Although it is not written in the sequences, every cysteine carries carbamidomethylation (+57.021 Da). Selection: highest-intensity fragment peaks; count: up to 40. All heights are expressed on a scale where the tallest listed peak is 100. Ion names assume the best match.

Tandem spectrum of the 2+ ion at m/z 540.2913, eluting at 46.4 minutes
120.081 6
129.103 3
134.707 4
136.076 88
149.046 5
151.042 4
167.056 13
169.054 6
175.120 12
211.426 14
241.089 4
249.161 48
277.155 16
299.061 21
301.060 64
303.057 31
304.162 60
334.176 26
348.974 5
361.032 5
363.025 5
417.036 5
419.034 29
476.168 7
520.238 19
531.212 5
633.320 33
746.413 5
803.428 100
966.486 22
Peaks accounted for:
mz,ion
136.076,imm. Y
175.120,y1
249.161,a2
277.155,b2
304.162,y2
334.176,b3
520.238,y4
633.320,y5
746.413,y6
803.428,y7
966.486,y8
Top candidate: LYGLITDER [99%]
Chemical formula: C48H78N12O16 | Calculated monoisotopic mass: 1078.5659 Da | Precursor mass error: +2.0 ppm | Share of listed intensity explained: 65% | Backbone bonds with an ion: 7 of 8 | Protein match: Erythritol catabolism regulatory protein EryD (eryD, Q2YIQ4) | Taxon: Brucella abortus | Precursor neutral mass: 1078.568 Da

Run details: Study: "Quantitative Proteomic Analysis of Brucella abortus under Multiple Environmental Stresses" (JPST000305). The biological material was derived from Brucella abortus. Conditions of this sample: strain: 104-M; material: cells. Cleaved with trypsin. The peptides were measured on Q Exactive.